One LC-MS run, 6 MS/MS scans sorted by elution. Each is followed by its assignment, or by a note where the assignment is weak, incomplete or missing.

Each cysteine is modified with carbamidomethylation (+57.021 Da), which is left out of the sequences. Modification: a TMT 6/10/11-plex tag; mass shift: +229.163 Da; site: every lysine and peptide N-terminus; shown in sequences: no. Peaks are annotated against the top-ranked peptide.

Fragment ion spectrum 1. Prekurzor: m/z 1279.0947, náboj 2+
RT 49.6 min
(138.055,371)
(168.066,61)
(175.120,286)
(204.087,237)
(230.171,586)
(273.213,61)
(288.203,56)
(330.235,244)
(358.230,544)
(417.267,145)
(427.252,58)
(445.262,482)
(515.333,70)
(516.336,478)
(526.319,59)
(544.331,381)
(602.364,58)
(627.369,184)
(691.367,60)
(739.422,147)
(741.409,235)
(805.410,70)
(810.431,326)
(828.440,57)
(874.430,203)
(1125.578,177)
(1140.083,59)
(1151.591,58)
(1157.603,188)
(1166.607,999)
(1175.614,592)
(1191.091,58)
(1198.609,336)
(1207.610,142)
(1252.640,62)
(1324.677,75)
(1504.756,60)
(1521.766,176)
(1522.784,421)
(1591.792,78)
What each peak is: 175.120 = y1 | 230.171 = tag ion | 288.203 = y2 | 330.235 = a1 | 358.230 = b1 | 417.267 = a2 | 427.252 = b2-H2O | 445.262 = b2 | 515.333 = y4 | 516.336 = a3 | 526.319 = b3-H2O | 544.331 = b3 | 602.364 = y5 | 627.369 = b4-CH4SO | 691.367 = b4 | 739.422 = y6 | 741.409 = b5-CH4SO | 805.410 = b5 | 874.430 = b6-H3PO4 | 1151.591 = y10-CH4SO | 1252.640 = y11-CH4SO
Proposed peptide: QSVM[+15.9949]NS[+79.9663]PTATM[+15.9949]NNTHSNILR
Chance of being right: 65%
Close rivals: QSVM[+15.9949]NSPTATM[+15.9949]NNT[+79.9663]HSNILR, 10%; QSVM[+15.9949]NSPTAT[+79.9663]M[+15.9949]NNTHSNILR, 10%; QSVM[+15.9949]NSPT[+79.9663]ATM[+15.9949]NNTHSNILR, 10%
Source protein: Glutamate receptor ionotropic, NMDA 2B (Grin2b, Q01097)

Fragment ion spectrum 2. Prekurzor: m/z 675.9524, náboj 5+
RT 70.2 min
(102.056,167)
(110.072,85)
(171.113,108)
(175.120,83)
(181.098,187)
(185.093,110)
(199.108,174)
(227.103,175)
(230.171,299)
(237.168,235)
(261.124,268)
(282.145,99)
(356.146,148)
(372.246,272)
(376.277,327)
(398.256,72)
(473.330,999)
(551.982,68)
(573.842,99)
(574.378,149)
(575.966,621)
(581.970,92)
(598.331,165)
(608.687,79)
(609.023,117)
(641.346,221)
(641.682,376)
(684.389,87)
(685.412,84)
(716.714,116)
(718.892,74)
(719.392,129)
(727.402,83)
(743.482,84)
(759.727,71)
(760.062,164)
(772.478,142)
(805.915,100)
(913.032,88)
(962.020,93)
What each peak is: 102.056 = immonium E | 230.171 = tag ion | 237.168 = y2++ | 356.146 = internal EPE | 372.246 = b3-H3PO4++ | 376.277 = y1 | 473.330 = y2 | 574.378 = y3 | 743.482 = b3-H3PO4 | 772.478 = y5
Proposed peptide: KSS[+79.9663]PKEEVASEPEEAAS[+79.9663]PTTPK
Chance of being right: 40%
Close rivals: KSS[+79.9663]PKEEVAS[+79.9663]EPEEAASPTTPK, 10%; KS[+79.9663]SPKEEVASEPEEAAS[+79.9663]PTTPK, 5%; none of these, 45%

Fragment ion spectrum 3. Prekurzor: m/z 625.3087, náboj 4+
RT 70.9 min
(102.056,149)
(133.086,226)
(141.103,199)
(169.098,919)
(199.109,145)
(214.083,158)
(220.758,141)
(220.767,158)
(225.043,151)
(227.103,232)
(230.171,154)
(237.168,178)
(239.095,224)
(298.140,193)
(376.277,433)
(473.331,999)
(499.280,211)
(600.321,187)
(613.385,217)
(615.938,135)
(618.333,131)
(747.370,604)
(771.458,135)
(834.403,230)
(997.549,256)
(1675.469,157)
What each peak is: 102.056 = immonium E | 141.103 = internal AP-CO | 169.098 = internal AP | 199.109 = internal PE-CO | 227.103 = internal PE | 230.171 = tag ion | 237.168 = y2++ | 298.140 = internal PEA | 376.277 = y1 | 473.331 = y2 | 499.280 = y8-H3PO4++ | 600.321 = b4-H2O | 613.385 = y4-H3PO4 | 618.333 = b4 | 747.370 = b5 | 771.458 = y6-H3PO4 | 834.403 = b6 | 997.549 = y8-H3PO4
Proposed peptide: AETSESSGSAPAVPEASAS[+79.9663]PK
Chance of being right: 85%
Close rivals: none of these, 15%
Source protein: Methyl-CpG-binding protein 2 (Mecp2, Q9Z2D6)
Residues whose order the peaks leave open: A1-S4, S7-S19

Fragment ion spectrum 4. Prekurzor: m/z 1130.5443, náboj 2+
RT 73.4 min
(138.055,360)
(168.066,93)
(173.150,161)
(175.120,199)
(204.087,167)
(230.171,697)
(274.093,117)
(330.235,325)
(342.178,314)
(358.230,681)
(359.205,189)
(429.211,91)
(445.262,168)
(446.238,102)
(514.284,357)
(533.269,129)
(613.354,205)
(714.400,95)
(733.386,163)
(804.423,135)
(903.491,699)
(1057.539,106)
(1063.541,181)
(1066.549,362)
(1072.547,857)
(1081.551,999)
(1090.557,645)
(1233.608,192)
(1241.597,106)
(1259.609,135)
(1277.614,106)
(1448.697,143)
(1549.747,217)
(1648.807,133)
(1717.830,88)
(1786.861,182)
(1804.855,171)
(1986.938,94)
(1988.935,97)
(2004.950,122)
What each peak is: 175.120 = y1 | 230.171 = tag ion | 330.235 = a1 | 342.178 = y3-NH3 | 358.230 = b1 | 359.205 = y3 | 429.211 = y4-NH3 | 445.262 = b2 | 446.238 = y4 | 514.284 = b3-H3PO4 | 533.269 = y5 | 613.354 = b4-H3PO4 | 714.400 = b5-H3PO4 | 733.386 = y7 | 804.423 = y8 | 903.491 = y9 | 1081.551 = precursor-H3PO4++ | 1233.608 = y12 | 1259.609 = b10-H3PO4 | 1448.697 = y14 | 1549.747 = y15 | 1648.807 = y16 | 1717.830 = y17-H3PO4
Proposed peptide: QSS[+79.9663]VTSQSQDVASLSSPSR
Chance of being right: 98%
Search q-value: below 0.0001
Source protein: Calcium-transporting ATPase (Atp2b2, S4R1C4)
Residues whose order the peaks leave open: S6-Q7, S8-D10, S13-L14, P17-S18

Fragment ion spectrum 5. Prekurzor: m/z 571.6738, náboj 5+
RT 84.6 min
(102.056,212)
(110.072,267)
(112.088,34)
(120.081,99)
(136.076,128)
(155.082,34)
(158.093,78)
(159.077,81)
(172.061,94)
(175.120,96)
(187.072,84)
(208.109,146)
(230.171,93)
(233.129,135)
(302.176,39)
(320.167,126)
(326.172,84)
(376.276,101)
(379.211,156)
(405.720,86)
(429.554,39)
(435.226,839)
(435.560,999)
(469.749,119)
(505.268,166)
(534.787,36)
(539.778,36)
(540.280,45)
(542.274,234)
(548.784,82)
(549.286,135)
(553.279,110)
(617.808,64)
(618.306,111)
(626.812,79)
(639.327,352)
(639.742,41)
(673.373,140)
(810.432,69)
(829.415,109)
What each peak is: 102.056 = immonium E | 110.072 = immonium H | 112.088 = immonium R-NH3 | 120.081 = immonium F | 136.076 = immonium Y | 158.093 = y1-NH3 | 175.120 = y1 | 230.171 = tag ion | 320.167 = y5++ | 326.172 = internal PID | 379.211 = y3 | 405.720 = b6++ | 469.749 = b7++ | 505.268 = b8++ | 539.778 = b9-H2O++ | 540.280 = b9-H2O++ isotope | 542.274 = y4 | 548.784 = b9++ | 626.812 = b11-H3PO4++ | 639.327 = y5 | 673.373 = b5 | 810.432 = b6
Proposed peptide: ETAAAHQASSS[+79.9663]PPIDAATAEPYGFR
Chance of being right: 60%
Close rivals: ETAAAHQASS[+79.9663]SPPIDAATAEPYGFR, 15%; ETAAAHQAS[+79.9663]SSPPIDAATAEPYGFR, 10%; none of these, 15%
Source protein: Microtubule-associated protein 1B (Map1b, P14873)

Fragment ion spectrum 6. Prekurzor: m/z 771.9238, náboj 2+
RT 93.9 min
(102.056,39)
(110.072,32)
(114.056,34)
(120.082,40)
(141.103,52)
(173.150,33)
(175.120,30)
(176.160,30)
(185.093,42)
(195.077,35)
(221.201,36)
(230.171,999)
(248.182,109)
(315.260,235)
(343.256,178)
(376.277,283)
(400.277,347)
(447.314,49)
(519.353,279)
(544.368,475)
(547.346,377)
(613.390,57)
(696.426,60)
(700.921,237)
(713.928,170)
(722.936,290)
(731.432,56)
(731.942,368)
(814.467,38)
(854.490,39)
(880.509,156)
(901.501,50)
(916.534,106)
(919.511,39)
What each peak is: 120.082 = immonium F | 185.093 = internal PS | 230.171 = tag ion | 315.260 = a1 | 343.256 = b1 | 376.277 = y1 | 400.277 = b2 | 447.314 = y2 | 519.353 = a3 | 544.368 = y3 | 547.346 = b3 | 613.390 = y4-H3PO4 | 722.936 = precursor-H3PO4++ | 731.432 = b5 | 814.467 = b6-H2O | 901.501 = b7-H3PO4
Proposed peptide: IGFPSTS[+79.9663]PAK
Chance of being right: 95%
Source protein: CAP-Gly domain-containing linker protein 2 (Clip2, Q9Z0H8)
Residues whose order the peaks leave open: P4-S5, T6-S7

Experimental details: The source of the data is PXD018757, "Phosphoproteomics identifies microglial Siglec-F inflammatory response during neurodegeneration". Taxon: Mus musculus. Recorded for this sample: method: TMT labelled, phosphopeptide enrichment, LC-MS/MS. Digest: trypsin. Fragmentation mode: HCD.